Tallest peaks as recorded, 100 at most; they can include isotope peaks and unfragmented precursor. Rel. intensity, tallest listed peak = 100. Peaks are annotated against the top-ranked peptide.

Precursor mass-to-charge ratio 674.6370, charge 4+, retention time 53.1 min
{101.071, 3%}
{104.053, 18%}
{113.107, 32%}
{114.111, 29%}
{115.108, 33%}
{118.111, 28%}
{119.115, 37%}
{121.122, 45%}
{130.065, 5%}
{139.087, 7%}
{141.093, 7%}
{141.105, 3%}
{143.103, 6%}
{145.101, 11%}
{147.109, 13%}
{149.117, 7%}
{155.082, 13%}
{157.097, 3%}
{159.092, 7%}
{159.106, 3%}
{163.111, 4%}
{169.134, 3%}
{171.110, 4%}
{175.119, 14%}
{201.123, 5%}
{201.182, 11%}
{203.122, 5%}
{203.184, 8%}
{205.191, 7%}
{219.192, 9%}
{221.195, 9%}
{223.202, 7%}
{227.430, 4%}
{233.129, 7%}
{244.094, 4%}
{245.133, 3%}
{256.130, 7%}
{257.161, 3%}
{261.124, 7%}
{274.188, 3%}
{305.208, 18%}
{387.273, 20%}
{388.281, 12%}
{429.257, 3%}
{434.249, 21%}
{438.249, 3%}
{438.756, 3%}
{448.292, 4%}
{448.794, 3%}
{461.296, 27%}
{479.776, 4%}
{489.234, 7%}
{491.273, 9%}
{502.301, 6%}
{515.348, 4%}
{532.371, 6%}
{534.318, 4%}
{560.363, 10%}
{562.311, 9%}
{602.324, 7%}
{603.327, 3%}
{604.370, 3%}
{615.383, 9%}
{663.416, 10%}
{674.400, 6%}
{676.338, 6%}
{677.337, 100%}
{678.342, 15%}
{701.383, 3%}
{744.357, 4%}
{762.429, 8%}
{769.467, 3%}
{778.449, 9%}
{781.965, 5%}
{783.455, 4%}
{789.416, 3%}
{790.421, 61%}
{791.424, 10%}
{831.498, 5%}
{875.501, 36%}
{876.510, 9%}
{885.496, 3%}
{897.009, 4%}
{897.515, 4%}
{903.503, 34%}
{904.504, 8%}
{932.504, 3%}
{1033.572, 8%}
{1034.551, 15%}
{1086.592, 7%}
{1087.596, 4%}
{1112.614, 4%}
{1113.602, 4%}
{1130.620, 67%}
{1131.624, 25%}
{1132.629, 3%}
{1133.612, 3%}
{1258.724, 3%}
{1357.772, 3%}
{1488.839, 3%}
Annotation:
y_1+ +R: 175.12
y_2+ +V: 274.19
y_3+ +I: 387.27
y_4+ +D: 502.30
y_5+ +L: 615.38
y_6+ +Y: 778.45
y_7+ +P: 875.50
y_7++: 438.25
y_9+ +GT: 1033.57
y_10+ +P: 1130.62
y_11++ +K[iTRAQ8plex]: 781.97
y_12++ +V: 831.50
y_13++ +M: 897.01
b_1+ +[iTRAQ8plex]-E: 434.25
b_2+ +G: 491.27
b_3+ +A: 562.31
b_4+ +D: 677.34
b_5+ +L: 790.42
b_6+ +L: 903.50
b_7+ +M: 1034.55
b_8+ +V: 1133.61
b_9++ +K[iTRAQ8plex]: 783.46
y_2-NH3+: 257.16
y_8-H2O++: 479.78
y_10-H2O+: 1112.61
y_10-NH3+: 1113.60
b_6-H2O+: 885.50
a_3+: 534.32
a_5+: 762.43
int PG: 155.08
int PY-CO: 233.13
int GAD: 244.09
int LM: 245.13
int PGT: 256.13
int PY: 261.12
int PYLD: 489.23
int MVK[iTRAQ8plex]: 663.42
int PYLDIV: 701.38
immonium M: 104.05
reporter: 113.11
reporter: 114.11
reporter: 115.11
reporter: 118.11
reporter: 119.12
reporter: 121.12
b_4+ isotope: 678.34
b_5+ isotope: 791.42
y_7+ isotope: 876.51
y_13++ isotope: 897.52
b_6+ isotope: 904.50
y_10+ isotope: 1131.62
y_10+ 2nd isotope: 1132.63
ID: [iTRAQ8plex]-EGADLLMVK[iTRAQ8plex]PGTPYLDIVR (0.99)
Mods: an iTRAQ 8-plex tag on the N-terminus and an iTRAQ 8-plex tag on K9
Calculated monoisotopic mass: 2694.5240 Da
Mass error: -1.9 ppm
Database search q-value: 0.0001
Neutral mass: 2694.519 Da
Stretches of unproven order: G11-T12

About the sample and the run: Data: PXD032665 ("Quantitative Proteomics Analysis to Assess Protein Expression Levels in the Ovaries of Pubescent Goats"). Organism(s): Capra hircus. Experimental condition: strain: Anhui white goat; material: ovary; itraq mix: prepubertal and pubertal ovaries. Digestion of the proteins employed trypsin. Measured on Q Exactive HF.